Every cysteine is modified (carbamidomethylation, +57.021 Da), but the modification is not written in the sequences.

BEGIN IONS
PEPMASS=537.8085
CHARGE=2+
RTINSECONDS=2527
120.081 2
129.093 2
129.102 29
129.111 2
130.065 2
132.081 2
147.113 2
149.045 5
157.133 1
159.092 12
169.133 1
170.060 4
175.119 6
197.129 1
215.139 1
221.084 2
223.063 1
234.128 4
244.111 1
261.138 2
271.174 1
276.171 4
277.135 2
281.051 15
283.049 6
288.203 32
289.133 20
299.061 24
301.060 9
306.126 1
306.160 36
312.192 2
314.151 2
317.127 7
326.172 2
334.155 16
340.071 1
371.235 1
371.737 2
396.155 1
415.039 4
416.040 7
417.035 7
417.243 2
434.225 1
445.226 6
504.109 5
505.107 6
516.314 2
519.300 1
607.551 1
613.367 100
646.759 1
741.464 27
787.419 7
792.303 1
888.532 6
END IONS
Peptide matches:
1. WFKPVELR	99%
Mods: none | Chemical formula: C53H79N13O11 | Calculated mass: 1073.6022 Da | Intensity explained: 59% | From protein: Pre-rRNA-processing protein TSR1 homolog (TSR1, Q2NL82) | Position in protein: 725-732 | Observed mass: 1073.602 Da | Residues whose order the peaks leave open: none
Ions assigned: 120.081 (imm F); 159.092 (imm W); 169.133 (int. PV-CO); 175.119 (y1); 197.129 (int. PV); 271.174 (y2-NH3); 276.171 (int. FK); 288.203 (y2); 306.160 (a2); 326.172 (int. PVE); 334.155 (b2); 371.235 (y6++); 417.243 (y3); 445.226 (b3-NH3); 516.314 (y4); 613.367 (y5); 741.464 (y6); 787.419 (b6); 888.532 (y7)

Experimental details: Taxon: Homo sapiens. Fragmentation = HCD.